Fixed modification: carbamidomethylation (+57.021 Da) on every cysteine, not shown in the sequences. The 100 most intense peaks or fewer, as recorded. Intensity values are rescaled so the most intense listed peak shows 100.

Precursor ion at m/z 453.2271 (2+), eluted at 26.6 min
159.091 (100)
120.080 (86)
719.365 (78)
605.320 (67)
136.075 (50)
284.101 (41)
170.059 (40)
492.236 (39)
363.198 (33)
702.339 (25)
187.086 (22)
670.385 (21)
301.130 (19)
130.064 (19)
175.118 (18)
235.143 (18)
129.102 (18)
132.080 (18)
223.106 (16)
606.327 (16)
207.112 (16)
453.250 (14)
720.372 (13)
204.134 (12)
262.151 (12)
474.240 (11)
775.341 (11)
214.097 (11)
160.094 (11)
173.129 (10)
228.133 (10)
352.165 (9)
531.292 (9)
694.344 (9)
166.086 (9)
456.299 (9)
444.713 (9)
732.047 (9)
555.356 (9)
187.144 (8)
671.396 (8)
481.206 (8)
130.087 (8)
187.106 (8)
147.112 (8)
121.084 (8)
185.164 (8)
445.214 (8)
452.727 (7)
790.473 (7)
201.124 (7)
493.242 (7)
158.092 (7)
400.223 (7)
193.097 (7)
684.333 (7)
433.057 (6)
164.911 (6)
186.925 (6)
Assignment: WNLETSR 0.99
Error: -0.7 ppm
Bonds covered: 6 of 6
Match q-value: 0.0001
Protein: THO complex subunit 2 (thoc-2, Q18033)
Location: 509-515
Species: Caenorhabditis elegans
Observed mass: 904.440 Da
Residues the ladder does not order: none
Matched peaks:
m/z 158.09: y1-NH3
m/z 159.09: W immonium
m/z 160.09: W immonium isotope
m/z 175.12: y1
m/z 228.13: int NL
m/z 262.15: y2
m/z 284.10: b2-NH3
m/z 301.13: b2
m/z 363.20: y3
m/z 444.71: precursor-NH3++
m/z 445.21: precursor-NH3++ isotope
m/z 474.24: y4-H2O
m/z 492.24: y4
m/z 493.24: y4 isotope
m/z 605.32: y5
m/z 606.33: y5 isotope
m/z 702.34: y6-NH3
m/z 719.37: y6
m/z 720.37: y6 isotope

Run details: The sample under study is from Caenorhabditis elegans. Conditions of this sample: material: embryos; treatment: heat stress (26 °C); extract: GFP-Trap immunoprecipitation. Proteins were cut into peptides with trypsin. Fragmentation was carried out by HCD, with Orbitrap Exploris 480 as the instrument.